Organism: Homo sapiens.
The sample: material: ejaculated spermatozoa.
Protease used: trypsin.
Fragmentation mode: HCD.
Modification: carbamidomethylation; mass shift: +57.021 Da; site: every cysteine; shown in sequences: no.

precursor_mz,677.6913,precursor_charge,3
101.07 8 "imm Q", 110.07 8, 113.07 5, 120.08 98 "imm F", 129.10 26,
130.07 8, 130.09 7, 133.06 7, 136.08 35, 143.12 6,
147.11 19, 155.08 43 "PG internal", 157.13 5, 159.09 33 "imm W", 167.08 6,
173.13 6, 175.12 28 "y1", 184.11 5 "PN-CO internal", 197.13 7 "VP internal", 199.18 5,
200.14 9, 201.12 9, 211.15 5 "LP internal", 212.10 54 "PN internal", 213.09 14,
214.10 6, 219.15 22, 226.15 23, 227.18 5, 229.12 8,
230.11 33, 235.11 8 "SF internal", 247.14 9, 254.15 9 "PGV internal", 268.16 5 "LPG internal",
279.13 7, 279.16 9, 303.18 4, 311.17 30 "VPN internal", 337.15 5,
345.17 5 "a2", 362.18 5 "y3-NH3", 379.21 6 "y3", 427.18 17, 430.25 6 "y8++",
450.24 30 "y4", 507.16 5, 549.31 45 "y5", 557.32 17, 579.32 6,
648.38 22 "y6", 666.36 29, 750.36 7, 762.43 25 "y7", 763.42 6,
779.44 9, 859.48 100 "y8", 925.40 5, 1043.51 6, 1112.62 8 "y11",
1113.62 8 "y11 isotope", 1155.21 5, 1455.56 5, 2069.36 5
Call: WWAQSFLPGVPNVVAGFR
Conf.: high
Alternatives: nothing close
Formula: C99H139N25O22 | Monoisotopic mass: 2030.0527 Da | Precursor error: -0.3 ppm | Share of listed intensity explained: 58% | Measured neutral mass: 2030.052 Da | Order taken from the database: W1-L7, P8-V10, G16-F17